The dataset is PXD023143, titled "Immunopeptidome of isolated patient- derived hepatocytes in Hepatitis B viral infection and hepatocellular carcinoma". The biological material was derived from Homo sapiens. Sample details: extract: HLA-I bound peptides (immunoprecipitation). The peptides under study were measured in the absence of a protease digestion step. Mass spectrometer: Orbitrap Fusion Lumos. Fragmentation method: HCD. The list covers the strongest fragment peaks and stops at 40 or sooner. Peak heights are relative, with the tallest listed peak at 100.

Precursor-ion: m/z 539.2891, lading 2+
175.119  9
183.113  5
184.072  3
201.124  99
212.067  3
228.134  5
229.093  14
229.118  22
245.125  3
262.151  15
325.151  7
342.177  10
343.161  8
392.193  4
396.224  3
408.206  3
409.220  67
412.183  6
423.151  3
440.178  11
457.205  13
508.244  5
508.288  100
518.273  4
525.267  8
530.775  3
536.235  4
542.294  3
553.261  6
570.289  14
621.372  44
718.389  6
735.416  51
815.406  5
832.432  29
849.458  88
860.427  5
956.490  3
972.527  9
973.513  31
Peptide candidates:
* DLNNLVFSR [almost certain]
Chemical formula: C47H76N14O15; Calculated mass: 1076.5615 Da; Precursor mass error: +2.0 ppm; Bonds covered: 7 of 8; Protein match: Cytochrome P450 4A11 (CYP4A11, Q02928); Observed mass: 1076.564 Da; Stretches of unproven order: D1-L2
Interpreted peaks: 175.12 is y1; 262.15 is y2; 409.22 is y3; 508.29 is y4; 621.37 is y5; 735.42 is y6; 849.46 is y7; 229.12 is b2; 343.16 is b3; 457.21 is b4; 570.29 is b5; 245.13 is y2-NH3; 392.19 is y3-NH3; 718.39 is y6-NH3; 832.43 is y7-NH3; 325.15 is b3-H2O; 440.18 is b4-NH3; 553.26 is b5-NH3; 201.12 is a2; 542.29 is a5; 530.78 is precursor-NH3(2+); 228.13 is internal LN; 229.09 is internal NN; 342.18 is internal LNN